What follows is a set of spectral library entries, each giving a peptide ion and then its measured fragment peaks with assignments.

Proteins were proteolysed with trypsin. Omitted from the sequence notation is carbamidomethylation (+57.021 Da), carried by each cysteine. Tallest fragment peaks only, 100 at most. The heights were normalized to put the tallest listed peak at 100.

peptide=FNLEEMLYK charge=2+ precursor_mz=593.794
> 120.081 100 imm(F)
> 262.118 28 b2
> 217.097 23
> 147.113 23 y1
> 310.176 22 y2
> 129.102 20 y1-H2O
> 199.180 19
> 136.076 17 imm(Y)
> 183.149 15
> 925.469 14 y7
> 245.092 14 b2-NH3
> 812.384 14 y6
> 997.544 14
> 683.339 12 y5
> 175.119 11
> 110.071 11
> 130.086 11 y1-NH3
> 330.180 11
> 554.301 10 y4
> 211.144 9
> 157.133 9
> 791.428 9
> 230.077 8
> 423.259 8 y3
> 372.176 8 internal LEE
> 200.139 8
> 215.139 8
> 503.215 7 internal LEEM
> 243.134 7
> 390.133 7 internal EEM
> 300.155 6
> 591.313 6
> 344.120 6
> 214.586 6
> 234.123 6 a2
> 227.175 6
> 201.123 6
> 488.259 6
> 457.204 6
> 143.118 6
> 228.134 6
> 1039.506 5 y8
> 678.345 5
> 294.181 5
> 259.092 5
> 183.113 5
> 197.128 5
> 355.069 5
> 159.092 5
> 374.174 5 internal EML
> 298.139 5
> 185.165 4
> 261.090 4
> 187.107 4
> 601.344 4
> 185.128 4
> 141.102 4
> 459.224 4
> 169.097 4
> 570.290 4
> 102.055 4 imm(E)
> 372.122 4 internal EEM-H2O
> 207.113 4
> 904.515 4
> 187.071 4
> 175.086 4
> 245.129 4
> 104.053 3 imm(M)
> 217.134 3
> 233.165 3
> 260.196 3
> 397.209 3
> 131.081 3
> 173.128 3
> 229.118 3
> 130.065 3
> 171.113 3
> 169.133 3
> 274.187 3
> 798.443 3
> 258.145 3
> 1022.484 3
> 185.092 3
> 794.374 3 y6-H2O
> 556.284 3
> 341.192 3
> 665.327 3 y5-H2O
> 539.250 3
> 155.118 3
> 292.165 3 y2-H2O
> 103.054 3
> 249.159 3
> 429.209 3
> 235.107 2
> 343.161 2
> 213.160 2
> 407.265 2
> 195.087 2
> 900.494 2
> 101.071 2
Confidence: 99%

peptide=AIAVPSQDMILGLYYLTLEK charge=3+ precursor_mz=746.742
> 256.165 100 b3
> 185.128 71 b2
> 136.076 65 imm(Y)
> 157.133 63 a2
> 1099.602 61 y9
> 929.496 52 y7
> 428.177 51 internal PSQD
> 766.435 43 y6
> 1212.688 39 y10
> 120.081 34
> 490.287 31 y4
> 603.371 30 y5
> 672.301 29 internal PSQDMI
> 559.217 25 internal PSQDM
> 147.113 24 y1
> 187.108 24
> 129.102 23 y1-H2O
> 913.446 22 b9
> 143.118 21 internal AV-CO
> 355.233 21 b4
> 327.239 20 a4
> 774.471 20
> 201.123 16
> 211.144 15
> 389.238 14 y3
> 185.165 14
> 276.155 13 y2
> 851.495 13
> 171.113 13 internal AV
> 102.055 12 imm(E)
> 258.145 12 y2-H2O
> 215.139 12 internal LT
> 1026.531 12 b10
> 249.159 11 internal LY-CO
> 785.384 11
> 261.155 11
> 130.086 11 y1-NH3
> 199.180 11 internal IL-CO
> 437.311 11
> 324.227 11
> 782.401 11 b8
> 229.118 10
> 213.160 10
> 295.139 10 internal PSQ-H2O
> 842.406 10
> 104.053 10 imm(M)
> 183.149 10
> 483.218 10
> 187.071 9
> 277.155 9 internal LY
> 485.282 9
> 244.092 9 internal QD
> 1325.769 9 y11
> 313.150 9 internal PSQ
> 1012.507 9
> 1042.575 9 y8
> 374.239 9
> 958.593 9
> 331.124 9 internal SQD
> 887.552 8
> 215.102 8
> 175.119 8
> 227.175 8 internal IL
> 242.149 8
> 110.071 7
> 197.128 7 internal VP
> 550.394 7
> 687.439 7
> 743.335 7
> 284.196 7 internal IAV
> 247.107 7
> 299.138 7 internal YY-CO
> 187.144 7 internal LT-CO
> 955.495 7
> 159.091 7
> 265.118 7
> 541.206 7
> 243.133 7 internal LE
> 334.176 7 internal GLY
> 200.139 6
> 185.092 6 internal PS
> 473.307 6
> 806.447 6
> 260.196 4
> 327.132 4 internal YY
> 852.486 4
> 541.260 4
> 720.424 4
> 751.433 4
> 409.316 4
> 360.157 4 internal DMI
> 856.421 4
> 757.386 4
> 130.065 4
> 310.211 4
> 693.361 4
> 157.097 4 internal PS-CO
> 183.112 4
> 284.161 3 internal VPS
> 378.201 3 internal YLT
Confidence: 99%

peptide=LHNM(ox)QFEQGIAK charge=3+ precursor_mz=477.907
> 136.076 100
> 120.081 63 imm(F)
> 207.113 56
> 719.358 39
> 218.150 35 y2
> 655.359 34
> 645.356 32 y6
> 129.102 28 y1-H2O
> 251.150 28 b2
> 388.255 27 y4
> 640.287 26 b5
> 533.293 24
> 365.194 24 b3
> 627.345 24 y6-H2O
> 654.355 22
> 235.107 22
> 147.113 22 y1
> 175.119 22
> 499.286 22 y5-NH3
> 726.396 20
> 532.290 20
> 233.132 19
> 516.313 19 y5
> 265.131 17
> 371.669 17
> 512.228 17 b4
> 469.295 17
> 790.396 16
> 468.292 16
> 529.254 15
> 231.113 13
> 792.427 13 y7
> 718.357 13
> 130.086 13 y1-NH3
> 102.055 12 imm(E)
> 638.300 12
> 382.208 11
> 768.389 11
> 739.316 10
> 159.077 10
> 292.129 10
> 101.071 10 imm(Q)
> 143.118 10
> 430.229 10
> 331.158 10
> 297.119 10 internal EQG-H2O
> 110.072 10 imm(H)
> 187.071 9
> 288.648 9
> 725.393 9
> 256.617 9 b4++
> 498.302 9
> 605.323 9
> 339.671 8
> 299.171 8 internal QGI
> 200.139 8 y2-H2O
> 490.297 7
> 187.144 7
> 197.128 7
> 210.621 7
> 736.383 7
> 363.157 7
> 315.129 6 internal EQG
> 215.139 6
> 240.097 6
> 320.647 6 b5++
> 410.203 6
> 173.128 6
> 258.108 6
> 610.320 6
> 331.233 6 y3
> 141.066 6
> 537.253 6
> 234.124 5
> 460.241 5
> 129.066 5
> 427.139 5
> 840.366 5
> 787.353 5 b6
> 567.288 5
> 352.198 5
> 637.297 5
> 224.618 5
> 171.112 5
> 201.123 5 y2-NH3
> 377.214 5
> 186.087 4
> 370.208 4 internal QGIA
> 610.271 4
> 262.085 3
> 781.418 3
> 280.134 3
> 277.118 3
> 393.177 3
> 751.381 3
> 380.182 3
> 576.286 3 b5-CH4SO
> 204.134 2
> 448.227 2 b4-CH4SO
> 166.061 2
Confidence: 99%